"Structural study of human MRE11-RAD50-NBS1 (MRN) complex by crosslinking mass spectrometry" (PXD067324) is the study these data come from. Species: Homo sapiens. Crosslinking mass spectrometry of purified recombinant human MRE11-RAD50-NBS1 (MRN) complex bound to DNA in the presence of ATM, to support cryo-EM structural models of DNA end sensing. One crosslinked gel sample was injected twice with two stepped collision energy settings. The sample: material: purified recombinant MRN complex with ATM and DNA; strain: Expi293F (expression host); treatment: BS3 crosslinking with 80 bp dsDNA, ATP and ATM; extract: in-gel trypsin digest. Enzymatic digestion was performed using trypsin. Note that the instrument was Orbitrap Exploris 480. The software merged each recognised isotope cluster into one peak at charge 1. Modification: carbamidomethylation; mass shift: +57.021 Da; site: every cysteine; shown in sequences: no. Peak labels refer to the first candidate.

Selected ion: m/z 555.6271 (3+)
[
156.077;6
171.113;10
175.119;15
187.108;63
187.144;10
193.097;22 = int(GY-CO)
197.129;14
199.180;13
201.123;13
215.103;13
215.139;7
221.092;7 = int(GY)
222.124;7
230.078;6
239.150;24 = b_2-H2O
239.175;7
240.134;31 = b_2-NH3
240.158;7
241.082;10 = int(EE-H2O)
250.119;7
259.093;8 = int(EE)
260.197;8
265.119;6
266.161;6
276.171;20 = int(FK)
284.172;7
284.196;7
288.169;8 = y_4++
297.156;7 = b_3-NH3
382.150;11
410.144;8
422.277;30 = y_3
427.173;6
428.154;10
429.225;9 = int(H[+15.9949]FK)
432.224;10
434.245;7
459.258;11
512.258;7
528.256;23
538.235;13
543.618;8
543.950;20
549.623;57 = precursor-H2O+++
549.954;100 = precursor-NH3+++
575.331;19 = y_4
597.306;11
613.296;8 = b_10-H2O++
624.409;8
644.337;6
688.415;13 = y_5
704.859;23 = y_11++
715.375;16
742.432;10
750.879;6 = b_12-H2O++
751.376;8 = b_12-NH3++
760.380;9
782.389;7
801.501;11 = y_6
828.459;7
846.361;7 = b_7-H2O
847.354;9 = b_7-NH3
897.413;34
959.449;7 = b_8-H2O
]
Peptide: QKGYEEEIIH[+15.9949]FKK (confidence 0.40); alternatively other (confidence 0.60)